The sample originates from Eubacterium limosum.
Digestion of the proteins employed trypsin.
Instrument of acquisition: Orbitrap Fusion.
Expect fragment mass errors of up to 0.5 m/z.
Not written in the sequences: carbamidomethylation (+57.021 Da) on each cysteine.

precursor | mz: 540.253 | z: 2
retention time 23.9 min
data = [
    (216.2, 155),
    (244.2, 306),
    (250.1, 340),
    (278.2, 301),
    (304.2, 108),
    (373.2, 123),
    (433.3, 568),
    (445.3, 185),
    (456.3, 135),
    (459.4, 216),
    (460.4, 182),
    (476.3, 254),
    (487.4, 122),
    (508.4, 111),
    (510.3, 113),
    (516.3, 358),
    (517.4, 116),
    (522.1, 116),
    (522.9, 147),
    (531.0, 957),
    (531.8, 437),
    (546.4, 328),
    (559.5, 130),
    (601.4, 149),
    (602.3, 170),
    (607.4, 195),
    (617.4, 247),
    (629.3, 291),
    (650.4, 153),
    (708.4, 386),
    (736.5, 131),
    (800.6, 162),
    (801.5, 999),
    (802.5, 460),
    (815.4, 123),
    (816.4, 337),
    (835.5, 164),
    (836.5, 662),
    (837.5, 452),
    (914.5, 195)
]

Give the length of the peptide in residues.
Residue count: 9.

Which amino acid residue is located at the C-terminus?
Arginine (R)

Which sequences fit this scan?
EDFAAIEER - firm

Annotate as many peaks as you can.
- 531.0: precursor-H2O^2
- 433.3: y3
- 516.3: b5-H2O
- 546.4: y4
- 629.3: b6-H2O
- 617.4: y5
- 445.3: b4-H2O
- 835.5: y7
- 517.4: b5-H2O isotope
- 304.2: y2